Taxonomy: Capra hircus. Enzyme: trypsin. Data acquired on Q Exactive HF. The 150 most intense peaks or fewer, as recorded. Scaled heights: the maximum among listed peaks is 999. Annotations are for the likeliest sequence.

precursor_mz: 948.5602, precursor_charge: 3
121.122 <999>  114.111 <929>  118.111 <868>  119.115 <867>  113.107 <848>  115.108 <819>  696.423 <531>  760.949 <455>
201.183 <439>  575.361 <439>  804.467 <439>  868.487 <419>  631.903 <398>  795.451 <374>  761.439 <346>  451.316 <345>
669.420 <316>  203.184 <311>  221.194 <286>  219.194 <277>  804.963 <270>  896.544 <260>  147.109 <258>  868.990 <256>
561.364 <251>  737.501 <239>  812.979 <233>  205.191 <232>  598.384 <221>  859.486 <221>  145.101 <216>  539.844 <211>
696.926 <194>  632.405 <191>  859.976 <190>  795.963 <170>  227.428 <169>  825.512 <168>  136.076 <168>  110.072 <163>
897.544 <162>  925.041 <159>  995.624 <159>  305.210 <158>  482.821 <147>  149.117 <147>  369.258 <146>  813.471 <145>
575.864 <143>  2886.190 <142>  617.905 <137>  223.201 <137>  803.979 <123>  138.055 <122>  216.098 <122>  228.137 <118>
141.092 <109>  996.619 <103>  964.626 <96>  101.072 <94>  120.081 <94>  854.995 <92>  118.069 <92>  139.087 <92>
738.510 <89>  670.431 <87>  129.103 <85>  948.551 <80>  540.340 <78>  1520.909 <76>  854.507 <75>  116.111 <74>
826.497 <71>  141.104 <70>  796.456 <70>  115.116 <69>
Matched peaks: Q immonium (101.072) | reporter ion (113.107) | reporter ion (114.111) | reporter ion (115.108) | reporter ion (115.116) | reporter ion (116.111) | reporter ion (118.111) | reporter ion (119.115) | reporter ion (121.122) | internal SQ (216.098) | intact tag (305.210) | b1++ (369.258) | y1 (451.316) | b3++ (482.821) | b5++ (539.844) | b6++ (575.361) | b6++ isotope (575.864) | y2 (598.384) | b7++ (631.903) | b7++ isotope (632.405) | y3 (669.420) | b8++ (696.423) | b8++ isotope (696.926) | b1 (737.501) | b1 isotope (738.510) | b9++ (760.949) | b10-H2O++ (795.451) | b10++ (804.467) | b10++ isotope (804.963) | y5 (825.512) | b11-H2O++ (859.486) | b11-NH3++ (859.976) | b11++ (868.487) | b11++ isotope (868.990) | y6 (896.544) | y6 isotope (897.544) | b12++ (925.041) | b3 (964.626) | y7 (995.624) | y7 isotope (996.619)
Candidate: (itraq8)-K(itraq8)VQGGALEESQLVAGVAFK(itraq8) - confident, 99%
Molecular formula: C107[13C]21H215N32[15N]3O36; Precursor error: -3.4 ppm; Explained intensity: 70%; Bonds covered: 15 of 18; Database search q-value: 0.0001; Protein match: T-complex protein 1 subunit eta (CCT7, A0A8C2XYB5); Location: 267-285; Taxon: Capra hircus; Residues whose order the peaks leave open: V2-Q3, G15-V16